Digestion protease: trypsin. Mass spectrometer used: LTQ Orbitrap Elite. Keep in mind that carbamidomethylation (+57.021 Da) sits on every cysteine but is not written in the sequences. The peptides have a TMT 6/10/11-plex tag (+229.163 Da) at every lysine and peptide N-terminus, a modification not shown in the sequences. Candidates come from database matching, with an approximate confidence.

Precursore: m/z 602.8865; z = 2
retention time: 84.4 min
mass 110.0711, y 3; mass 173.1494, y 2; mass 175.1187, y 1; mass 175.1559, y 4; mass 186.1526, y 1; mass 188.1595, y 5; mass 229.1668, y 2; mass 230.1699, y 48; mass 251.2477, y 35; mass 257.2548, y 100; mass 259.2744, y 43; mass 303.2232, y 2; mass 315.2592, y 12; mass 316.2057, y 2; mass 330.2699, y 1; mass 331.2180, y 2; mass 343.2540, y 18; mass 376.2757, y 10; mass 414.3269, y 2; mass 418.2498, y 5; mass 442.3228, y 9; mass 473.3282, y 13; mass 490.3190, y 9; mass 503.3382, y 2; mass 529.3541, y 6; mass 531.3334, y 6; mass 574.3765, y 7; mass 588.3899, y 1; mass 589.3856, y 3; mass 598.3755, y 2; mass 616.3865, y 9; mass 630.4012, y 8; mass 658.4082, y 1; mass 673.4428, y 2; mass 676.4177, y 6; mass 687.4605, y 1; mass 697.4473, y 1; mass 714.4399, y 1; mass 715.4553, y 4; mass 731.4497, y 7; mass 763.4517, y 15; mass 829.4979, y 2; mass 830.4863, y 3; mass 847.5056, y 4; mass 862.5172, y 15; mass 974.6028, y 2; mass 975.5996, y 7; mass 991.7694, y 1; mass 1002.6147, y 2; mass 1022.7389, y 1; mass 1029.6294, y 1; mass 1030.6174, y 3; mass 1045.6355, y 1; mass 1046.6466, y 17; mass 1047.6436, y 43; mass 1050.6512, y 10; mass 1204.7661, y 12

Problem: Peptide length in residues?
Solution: Residues: 7.

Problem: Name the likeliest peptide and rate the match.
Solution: {"LVSSVNK": "98%"}

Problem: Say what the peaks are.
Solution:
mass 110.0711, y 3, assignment n/a; mass 173.1494, y 2, assignment n/a; mass 175.1187, y 1, assignment n/a; mass 175.1559, y 4, assignment n/a; mass 186.1526, y 1, assignment n/a; mass 188.1595, y 5, assignment n/a; mass 229.1668, y 2, assignment n/a; mass 230.1699, y 48, assignment cleaved tag; mass 251.2477, y 35, assignment n/a; mass 257.2548, y 100, assignment n/a; mass 259.2744, y 43, assignment n/a; mass 303.2232, y 2, assignment n/a; mass 315.2592, y 12, assignment a1; mass 316.2057, y 2, assignment n/a; mass 330.2699, y 1, assignment n/a; mass 331.2180, y 2, assignment n/a; mass 343.2540, y 18, assignment b1; mass 376.2757, y 10, assignment y1; mass 414.3269, y 2, assignment a2; mass 418.2498, y 5, assignment n/a; mass 442.3228, y 9, assignment b2; mass 473.3282, y 13, assignment n/a; mass 490.3190, y 9, assignment y2; mass 503.3382, y 2, assignment n/a; mass 529.3541, y 6, assignment b3; mass 531.3334, y 6, assignment n/a; mass 574.3765, y 7, assignment n/a; mass 588.3899, y 1, assignment a4; mass 589.3856, y 3, assignment y3; mass 598.3755, y 2, assignment b4-H2O; mass 616.3865, y 9, assignment b4; mass 630.4012, y 8, assignment n/a; mass 658.4082, y 1, assignment y4-H2O; mass 673.4428, y 2, assignment n/a; mass 676.4177, y 6, assignment y4; mass 687.4605, y 1, assignment a5; mass 697.4473, y 1, assignment b5-H2O; mass 714.4399, y 1, assignment n/a; mass 715.4553, y 4, assignment b5; mass 731.4497, y 7, assignment n/a; mass 763.4517, y 15, assignment y5; mass 829.4979, y 2, assignment b6; mass 830.4863, y 3, assignment n/a; mass 847.5056, y 4, assignment n/a; mass 862.5172, y 15, assignment y6; mass 974.6028, y 2, assignment n/a; mass 975.5996, y 7, assignment n/a; mass 991.7694, y 1, assignment n/a; mass 1002.6147, y 2, assignment n/a; mass 1022.7389, y 1, assignment n/a; mass 1029.6294, y 1, assignment n/a; mass 1030.6174, y 3, assignment n/a; mass 1045.6355, y 1, assignment n/a; mass 1046.6466, y 17, assignment n/a; mass 1047.6436, y 43, assignment n/a; mass 1050.6512, y 10, assignment n/a; mass 1204.7661, y 12, assignment parent